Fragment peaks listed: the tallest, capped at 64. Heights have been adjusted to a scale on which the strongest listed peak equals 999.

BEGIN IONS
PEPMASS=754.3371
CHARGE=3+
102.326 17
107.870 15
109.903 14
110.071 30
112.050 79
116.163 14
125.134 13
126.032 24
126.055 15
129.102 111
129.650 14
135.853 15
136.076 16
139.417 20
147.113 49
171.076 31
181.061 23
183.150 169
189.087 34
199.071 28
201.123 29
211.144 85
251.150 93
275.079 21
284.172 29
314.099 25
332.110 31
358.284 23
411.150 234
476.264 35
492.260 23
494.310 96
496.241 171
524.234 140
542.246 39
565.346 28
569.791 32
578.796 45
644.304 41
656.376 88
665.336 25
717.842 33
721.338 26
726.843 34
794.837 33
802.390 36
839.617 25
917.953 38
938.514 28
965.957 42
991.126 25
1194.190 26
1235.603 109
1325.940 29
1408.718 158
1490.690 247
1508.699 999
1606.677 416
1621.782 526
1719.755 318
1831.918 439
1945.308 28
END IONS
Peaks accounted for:
| m/z | ion |
|---|---|
| 147.113 | y1 +K |
| 284.172 | y2 +H |
| 494.310 | y4 +PL |
| 565.346 | y5 +A |
| 1606.677 | y15 |
| 1719.755 | y16 +L |
| 332.110 | b3 +ESD |
| 542.246 | b5 +PI |
| 129.102 | y1-18 |
| 1235.603 | y12-98 |
| 1508.699 | y15-98 |
| 794.837 | y15-18^2 |
| 1621.782 | y16-98 |
| 1831.918 | y18-98 |
| 199.071 | b2-18 |
| 314.099 | b3-18 |
| 411.150 | b4-18 |
| 524.234 | b5-18 |
| 189.087 | a2 |
| 183.150 | int. PI-28 |
| 211.144 | int. PI |
| 251.150 | int. LH |
| 110.071 | immonium H |
ID: ESDPILGTDGS(+79.97)GDDEKAPLHK
Reliability: 0.75
Other contenders: ESDPILGT(+79.97)DGSGDDEKAPLHK (0.15)
Protein match: Sodium/calcium exchanger membrane region domain-containing protein (A0A913XSM6)
Residues: 330-350

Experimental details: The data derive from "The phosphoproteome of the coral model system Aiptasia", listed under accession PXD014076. Taxon: Exaiptasia diaphana. Recorded for this sample: material: whole anemones; extract: TiO2 phosphopeptide enrichment after high pH fractionation. Cleavage enzyme: trypsin. Multiply charged fragments may be listed at their singly charged m/z, since the data were charge-deconvoluted.